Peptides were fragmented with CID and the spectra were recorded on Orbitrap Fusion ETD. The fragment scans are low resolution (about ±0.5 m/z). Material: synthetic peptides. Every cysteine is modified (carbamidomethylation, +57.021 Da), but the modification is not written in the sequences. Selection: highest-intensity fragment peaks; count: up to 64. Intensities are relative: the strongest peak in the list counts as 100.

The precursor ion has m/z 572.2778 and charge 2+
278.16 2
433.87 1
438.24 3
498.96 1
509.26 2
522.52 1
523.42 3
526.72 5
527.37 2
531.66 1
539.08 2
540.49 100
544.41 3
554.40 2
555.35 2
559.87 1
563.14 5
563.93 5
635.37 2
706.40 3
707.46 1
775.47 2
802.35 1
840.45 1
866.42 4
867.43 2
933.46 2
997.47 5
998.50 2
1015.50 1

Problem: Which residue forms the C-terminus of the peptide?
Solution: Lysine [K].

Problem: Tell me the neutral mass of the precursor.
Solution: 1142.541 Da, i.e. (m/z − 1.00728) × 2.

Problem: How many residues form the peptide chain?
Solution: 9 amino acid residues.

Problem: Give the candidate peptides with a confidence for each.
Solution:
- M(ox)RAFLACMK (99%)

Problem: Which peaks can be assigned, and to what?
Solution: [(278.16, "y2"), (438.24, "y3"), (509.26, "y4"), (635.37, "b5"), (706.40, "b6"), (707.46, "b6 M+1"), (866.42, "b7"), (867.43, "b7 M+1"), (997.47, "b8"), (998.50, "b8 M+1")]

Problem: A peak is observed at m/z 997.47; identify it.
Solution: That's b8 at m/z 997.47, in other words the first 8 residues (MRAFLACM), charge 1+.

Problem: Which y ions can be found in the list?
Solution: y2, y3 and y4.